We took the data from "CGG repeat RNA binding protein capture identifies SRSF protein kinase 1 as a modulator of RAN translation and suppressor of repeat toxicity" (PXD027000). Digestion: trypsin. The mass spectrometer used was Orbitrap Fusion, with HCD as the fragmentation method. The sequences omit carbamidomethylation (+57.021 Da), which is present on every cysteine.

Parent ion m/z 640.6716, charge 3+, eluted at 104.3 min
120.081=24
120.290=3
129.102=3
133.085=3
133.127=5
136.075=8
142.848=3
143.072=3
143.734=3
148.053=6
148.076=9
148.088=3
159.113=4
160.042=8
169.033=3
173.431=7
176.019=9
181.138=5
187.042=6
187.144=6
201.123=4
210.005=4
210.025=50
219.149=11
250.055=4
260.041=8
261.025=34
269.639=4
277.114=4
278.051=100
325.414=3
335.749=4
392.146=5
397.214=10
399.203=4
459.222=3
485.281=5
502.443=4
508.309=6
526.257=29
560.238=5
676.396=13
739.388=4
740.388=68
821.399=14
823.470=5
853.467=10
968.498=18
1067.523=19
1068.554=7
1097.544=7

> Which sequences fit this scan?
FVK[+4.0251]EPAFEDITLESER[+6.0201] (0.99)

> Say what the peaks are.
m/z 181.138: y(1)+
m/z 397.214: y(3)+
m/z 526.257: y(4)+
m/z 740.388: y(6)+
m/z 853.467: y(7)+
m/z 968.498: y(8)+
m/z 1097.544: y(9)+
m/z 508.309: b(4)+
m/z 676.396: b(6)+
m/z 823.470: b(7)+
m/z 1067.523: b(9)+
m/z 219.149: a(2)+
m/z 392.146: int(FED)
m/z 560.238: int(PAFED)
m/z 120.081: Imm-F

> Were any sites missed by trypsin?
Zero missed sites.

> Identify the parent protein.
Pre-mRNA-processing factor 40 homolog A (PRPF40A, O75400), residues 774 to 789.

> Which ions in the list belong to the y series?
y1, y3, y4, y6, y7, y8 and y9.